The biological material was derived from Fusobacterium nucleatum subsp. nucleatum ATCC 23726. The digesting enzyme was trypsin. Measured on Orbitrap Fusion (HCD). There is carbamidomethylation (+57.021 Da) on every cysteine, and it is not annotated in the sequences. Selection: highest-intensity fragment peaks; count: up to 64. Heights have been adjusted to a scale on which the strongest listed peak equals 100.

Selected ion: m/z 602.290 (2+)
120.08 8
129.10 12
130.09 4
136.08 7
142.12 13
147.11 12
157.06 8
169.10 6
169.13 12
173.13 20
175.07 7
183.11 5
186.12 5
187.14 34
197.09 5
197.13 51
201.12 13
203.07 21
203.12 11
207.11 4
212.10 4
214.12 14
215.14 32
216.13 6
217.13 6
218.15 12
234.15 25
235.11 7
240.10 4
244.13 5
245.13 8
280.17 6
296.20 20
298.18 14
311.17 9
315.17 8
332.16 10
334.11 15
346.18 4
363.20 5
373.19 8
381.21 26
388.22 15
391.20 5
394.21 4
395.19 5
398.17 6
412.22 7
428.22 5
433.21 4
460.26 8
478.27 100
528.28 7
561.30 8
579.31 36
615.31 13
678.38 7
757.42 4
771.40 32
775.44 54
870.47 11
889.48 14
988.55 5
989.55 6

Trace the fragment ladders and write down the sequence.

Neutral precursor mass: 1202.565 Da, from m/z 602.290 at charge 2+.

From a start of water plus a proton (19.018), the y ions read from the C-terminal end:
y1 147.11: +128.09 = K
y2 218.15: +71.04 = A
y3 381.21: +163.06 = Y
y4 528.28: +147.07 = F
y5 615.31: +87.03 = S
y? 771.40: +156.09 = maybe R, or G + V; order not shown
y? 870.47: +99.07 = V
What remains between the final y ion and the whole peptide (MH+)? 333.10 = maybe M(+15.99) + W; order not shown

Reading the b ions from the N-terminus, with a proton (1.007) as the start:
b2 203.07: +202.06 = maybe A + M, or D + S; order not shown
b3 334.11: +131.04 = M

These singly charged ions give only part of the sequence: [202.06]MV[156.09]SFYAK.

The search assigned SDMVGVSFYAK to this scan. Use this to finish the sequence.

SD weighs 202.059, for the gap of 202.06.
GV weighs 156.090, for the gap of 156.09.
The peptide's calculated mass is 1202.564 Da.

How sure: 0.99
Fragment ions: 120.08 -> immonium F, 129.10 -> y1-H2O, 130.09 -> y1-NH3, 136.08 -> immonium Y, 147.11 -> y1, 175.07 -> a2, 201.12 -> y2-NH3, 203.07 -> b2, 218.15 -> y2, 244.13 -> internal-GVS, 334.11 -> b3, 363.20 -> y3-H2O, 381.21 -> y3, 391.20 -> internal-GVSF, 398.17 -> internal-SFY, 528.28 -> y4, 615.31 -> y5, 771.40 -> y7, 870.47 -> y8